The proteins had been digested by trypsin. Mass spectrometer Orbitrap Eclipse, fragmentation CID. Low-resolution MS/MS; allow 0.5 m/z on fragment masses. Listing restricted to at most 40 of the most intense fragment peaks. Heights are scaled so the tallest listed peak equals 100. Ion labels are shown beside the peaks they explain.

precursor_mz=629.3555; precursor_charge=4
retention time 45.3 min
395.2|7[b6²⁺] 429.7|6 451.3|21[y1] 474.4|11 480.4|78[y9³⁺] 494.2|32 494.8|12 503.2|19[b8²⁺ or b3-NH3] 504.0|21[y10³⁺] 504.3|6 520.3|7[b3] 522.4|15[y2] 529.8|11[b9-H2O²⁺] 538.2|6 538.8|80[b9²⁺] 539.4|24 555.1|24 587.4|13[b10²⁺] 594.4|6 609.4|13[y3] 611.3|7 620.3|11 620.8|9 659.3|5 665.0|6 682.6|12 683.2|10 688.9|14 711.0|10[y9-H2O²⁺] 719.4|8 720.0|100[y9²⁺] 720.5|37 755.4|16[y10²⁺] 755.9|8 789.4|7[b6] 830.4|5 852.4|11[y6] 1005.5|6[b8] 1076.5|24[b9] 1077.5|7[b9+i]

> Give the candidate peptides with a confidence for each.
[+304.2071]-GSAPATSEAPGK[+304.2071]GDASAK[+304.2071]
ID confidence: 99%
Alternatives: none found

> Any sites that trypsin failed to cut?
1; cleavage was missed after K12.

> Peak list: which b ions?
b3, b6, b8, b9 and b10.

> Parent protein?
serine-type D-Ala-D-Ala carboxypeptidase (KY5_3489c, A0A291QAI1), residues 405 to 422.

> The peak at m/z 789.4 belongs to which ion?
At m/z 789.4 the ion is b6, which denotes the first 6 residues (GSAPAT), charge 1+.